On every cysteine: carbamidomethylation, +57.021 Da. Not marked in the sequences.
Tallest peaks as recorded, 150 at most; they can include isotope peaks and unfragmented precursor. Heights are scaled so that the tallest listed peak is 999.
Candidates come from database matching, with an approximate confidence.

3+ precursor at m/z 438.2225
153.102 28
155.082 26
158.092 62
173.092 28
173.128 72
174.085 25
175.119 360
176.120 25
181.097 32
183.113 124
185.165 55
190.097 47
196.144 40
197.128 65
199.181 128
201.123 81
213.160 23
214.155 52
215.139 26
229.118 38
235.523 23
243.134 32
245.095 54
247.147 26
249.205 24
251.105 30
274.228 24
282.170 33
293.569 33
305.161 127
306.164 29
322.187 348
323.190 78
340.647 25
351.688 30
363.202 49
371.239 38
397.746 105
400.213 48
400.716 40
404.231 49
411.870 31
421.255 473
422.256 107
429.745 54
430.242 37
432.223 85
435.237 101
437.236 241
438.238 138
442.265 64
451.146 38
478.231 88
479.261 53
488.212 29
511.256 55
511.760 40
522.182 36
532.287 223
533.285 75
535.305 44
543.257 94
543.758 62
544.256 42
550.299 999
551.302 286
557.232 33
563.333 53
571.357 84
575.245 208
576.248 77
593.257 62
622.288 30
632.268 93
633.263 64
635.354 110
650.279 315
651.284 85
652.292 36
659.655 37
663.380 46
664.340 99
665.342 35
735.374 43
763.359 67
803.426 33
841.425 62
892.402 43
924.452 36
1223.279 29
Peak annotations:
  175.12 y1 +R
  322.19 y2 +F
  421.26 y3 +V
  550.30 y4 +E
  663.38 y5 +I
  363.20 b3 +KAY
  478.23 b4 +D
  593.26 b5 +N[Deamidated]
  650.28 b6 +G
  763.36 b7 +I
  892.40 b8 +E
  158.09 y1-NH3
  305.16 y2-NH3
  404.23 y3-NH3
  532.29 y4-H2O
  183.11 b2-NH3
  575.25 b5-H2O
  632.27 b6-H2O
  432.22 parent-H2O+++
  201.12 int EV-CO
  215.14 int IE-CO
  229.12 int EV
  243.13 int IE
  451.15 int YDN[Deamidated]G
  176.12 y1 isotope
  306.16 y2-NH3 isotope
  323.19 y2 isotope
  422.26 y3 isotope
  533.29 y4-H2O isotope
  551.30 y4 isotope
  576.25 b5-H2O isotope
  651.28 b6 isotope
  652.29 b6 2nd isotope
Top hit: KAYDN[Deamidated]GIEVFR [very high]
Calculated mass: 1311.6459 Da
Explained intensity: 62%
Cleavages seen: 8 of 10
Protein: Oxaloacetate decarboxylase alpha chain (oadA, O67544)
Observed mass: 1311.646 Da
Residues the ladder does not order: K1-Y3

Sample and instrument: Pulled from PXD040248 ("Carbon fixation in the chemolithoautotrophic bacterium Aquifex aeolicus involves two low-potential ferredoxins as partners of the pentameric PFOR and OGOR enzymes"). The sample was prepared from Aquifex aeolicus. Sample details: strain: VF5; material: cells; medium: SME mineral medium with H2/CO2 and thiosulfate; time: late exponential phase; extract: soluble fraction. Protease for the digest: trypsin. The instrument was Q Exactive, and the fragmentation method was HCD.